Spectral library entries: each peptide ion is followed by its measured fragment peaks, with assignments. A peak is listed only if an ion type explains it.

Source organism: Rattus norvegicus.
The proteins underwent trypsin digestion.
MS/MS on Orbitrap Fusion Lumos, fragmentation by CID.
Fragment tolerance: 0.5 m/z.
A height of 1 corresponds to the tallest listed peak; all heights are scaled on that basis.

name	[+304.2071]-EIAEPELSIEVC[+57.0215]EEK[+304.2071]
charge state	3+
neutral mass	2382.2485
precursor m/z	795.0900
mz                  relative abundance  ion
===========================================================
435.35              0.090               y4(2+)
451.40              0.788               y1
452.31              0.172               y1 M+1
484.99              0.085               y5(2+)
544.14              0.139               b7(2+)
562.36              0.081               y2-18
578.59              0.451               b8-18(2+)
580.38              0.571               y2
581.30              0.237               y2 M+1
587.66              0.174               b8(2+)
618.35              0.110               b3
634.84              0.428               b9-18(2+)
643.81              0.077               b9(2+)
708.69              1.000               b10(2+)
709.46              0.599               y3
710.43              0.163               y3 M+1
747.44              0.705               b4
748.47              0.316               b4 M+1
758.23              0.959               b11(2+)
838.19              0.124               b12(2+)
851.42              0.127               y4-18
852.56              0.076               y4-18 M+1
869.47              0.811               y4
870.41              0.435               y4 M+1
968.51              0.280               y5
969.52              0.198               y5 M+1
973.40              0.237               b6
974.43              0.096               b6 M+1
1086.63             0.258               b7
1087.62             0.224               b7 M+1
1097.59             0.219               y6
1155.62             0.095               b8-18
1156.64             0.079               b8-18 M+1
1173.64             0.122               b8
1174.63             0.097               b8 M+1
1286.73             0.145               b9
1287.75             0.139               b9 M+1
1415.80             0.101               b10
1416.71             0.103               b10 M+1
1514.82             0.084               b11
Confidence: 0.99

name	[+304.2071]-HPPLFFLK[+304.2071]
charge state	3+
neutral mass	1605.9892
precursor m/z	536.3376
mz                  relative abundance  ion
===========================================================
375.33              0.148               b4(2+)
414.30              0.052               a1
442.36              0.601               b1
443.43              0.082               b1 M+1
448.67              0.280               b5(2+)
451.37              0.473               y1
452.25              0.078               y1 M+1
522.31              0.420               b6(2+)
530.44              0.118               parent-18(3+)
564.49              0.375               y2
565.42              0.129               y2 M+1
579.00              0.355               b7(2+)
583.55              1.000               y7(2+)
711.55              0.184               y3
712.52              0.077               y3 M+1
858.59              0.091               y4
859.62              0.033               y4 M+1
Confidence: 0.98